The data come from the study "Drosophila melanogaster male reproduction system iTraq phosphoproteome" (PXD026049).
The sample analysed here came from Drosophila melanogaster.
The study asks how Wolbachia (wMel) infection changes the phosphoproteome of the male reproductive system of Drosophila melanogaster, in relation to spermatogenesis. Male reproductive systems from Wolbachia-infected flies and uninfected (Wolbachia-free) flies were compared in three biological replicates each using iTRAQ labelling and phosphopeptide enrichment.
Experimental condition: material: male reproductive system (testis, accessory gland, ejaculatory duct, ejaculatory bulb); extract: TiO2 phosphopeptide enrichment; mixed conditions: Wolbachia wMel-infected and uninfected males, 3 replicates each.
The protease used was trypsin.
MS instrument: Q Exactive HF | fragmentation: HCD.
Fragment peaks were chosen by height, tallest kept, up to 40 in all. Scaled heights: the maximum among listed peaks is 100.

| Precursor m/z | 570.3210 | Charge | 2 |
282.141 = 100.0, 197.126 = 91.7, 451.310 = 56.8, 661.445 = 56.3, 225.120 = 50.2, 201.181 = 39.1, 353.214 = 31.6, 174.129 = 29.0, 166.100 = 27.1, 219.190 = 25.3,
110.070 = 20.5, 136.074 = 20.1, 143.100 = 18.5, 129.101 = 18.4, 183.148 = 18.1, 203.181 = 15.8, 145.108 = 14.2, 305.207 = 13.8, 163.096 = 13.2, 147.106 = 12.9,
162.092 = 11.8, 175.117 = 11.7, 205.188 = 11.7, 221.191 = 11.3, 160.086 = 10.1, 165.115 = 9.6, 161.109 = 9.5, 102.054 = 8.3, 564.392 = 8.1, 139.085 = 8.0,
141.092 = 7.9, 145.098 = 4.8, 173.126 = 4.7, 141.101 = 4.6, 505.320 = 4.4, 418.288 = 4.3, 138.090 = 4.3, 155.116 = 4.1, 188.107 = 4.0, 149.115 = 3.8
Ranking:
* (ac)-S(ph)IGVPIK(itraq8), probability 50%
* (ac)-S(ph)LGVPIK(itraq8), probability 50%
Observed mass: 1138.627 Da
Labelled peaks for the first candidate: b2-H3PO4 at 225.120; b3-H3PO4 at 282.141; y1 at 451.310; y2 at 564.392; y3 at 661.445